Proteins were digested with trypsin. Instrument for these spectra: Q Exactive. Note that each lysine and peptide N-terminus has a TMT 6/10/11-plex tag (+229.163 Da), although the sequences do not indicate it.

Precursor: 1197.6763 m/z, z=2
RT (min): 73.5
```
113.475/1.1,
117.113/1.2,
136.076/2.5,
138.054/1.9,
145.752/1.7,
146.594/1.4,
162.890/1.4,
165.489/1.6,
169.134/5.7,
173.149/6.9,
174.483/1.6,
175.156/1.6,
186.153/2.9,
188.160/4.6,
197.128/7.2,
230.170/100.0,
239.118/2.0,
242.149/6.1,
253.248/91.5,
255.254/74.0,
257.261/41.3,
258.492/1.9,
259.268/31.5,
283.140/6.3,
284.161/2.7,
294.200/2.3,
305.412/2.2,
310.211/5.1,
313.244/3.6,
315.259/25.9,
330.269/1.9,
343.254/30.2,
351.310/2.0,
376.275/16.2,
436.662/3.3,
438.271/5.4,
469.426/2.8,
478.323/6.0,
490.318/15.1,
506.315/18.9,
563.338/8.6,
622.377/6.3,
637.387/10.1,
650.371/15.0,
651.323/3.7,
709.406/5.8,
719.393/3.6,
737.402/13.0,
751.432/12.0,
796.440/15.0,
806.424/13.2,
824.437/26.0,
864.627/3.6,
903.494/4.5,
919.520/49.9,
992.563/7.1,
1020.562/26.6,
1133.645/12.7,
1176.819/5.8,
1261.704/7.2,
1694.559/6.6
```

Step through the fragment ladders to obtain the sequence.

A neutral mass of 2393.338 Da follows from the precursor at m/z 1197.6763 with charge 2+.

y ladder from the C-terminus, baseline water + proton = 19.018:
y1 376.275: +357.257 = K(+229.16)
y2 490.318: +114.043 = N
y3 637.387: +147.069 = F
y4 751.432: +114.045 = N
y6 919.520: +168.088 = a gap that fits A + P (order open)
From the end of the y ladder to the whole peptide (MH+): 1474.83 = an unassigned stretch

Take a proton (1.007) as the start and read the b series from the N-terminus:
b1 343.254: +342.247 = L/I with the terminal +229.16
b2 506.315: +163.061 = Y
b3 563.338: +57.023 = G
b4 650.371: +87.033 = S
b5 737.402: +87.031 = S
b6 824.437: +87.035 = S
b8 1020.562: +196.125 = a gap that fits P + V (order open)
b9 1133.645: +113.083 = L/I
b10 1261.704: +128.059 = Q

Joining the ladders at b 1261.704 and y 919.520: 214.13 = a gap that fits L/I + T (order open)

What the steps support is LYGSSS[196.125 Da]LQ[214.13 Da][168.088 Da]NFNK; they leave the rest open. L is written for L/I.

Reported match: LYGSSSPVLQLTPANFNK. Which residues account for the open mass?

Gap 196.125 -> PV (196.121)
Gap 214.13 -> LT (214.132)
Gap 168.088 -> PA (168.090)
Whole peptide: calculated 2393.336 Da, measured 2393.338.

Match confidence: 0.99
Peak identities:
| m/z | ion |
|---|---|
| 136.076 | Imm-Y |
| 230.170 | intact tag |
| 283.140 | int PAN |
| 284.161 | int SPV |
| 310.211 | int PVL |
| 315.259 | a1 |
| 343.254 | b1 |
| 376.275 | y1 |
| 438.271 | int PVLQ |
| 478.323 | a2 |
| 490.318 | y2 |
| 506.315 | b2 |
| 563.338 | b3 |
| 622.377 | a4 |
| 637.387 | y3 |
| 650.371 | b4 |
| 709.406 | a5 |
| 719.393 | b5-H2O |
| 737.402 | b5 |
| 751.432 | y4 |
| 796.440 | a6 |
| 806.424 | b6-H2O |
| 824.437 | b6 |
| 919.520 | y6 |
| 992.563 | a8 |
| 1020.562 | b8 |
| 1133.645 | b9 |
| 1261.704 | b10 |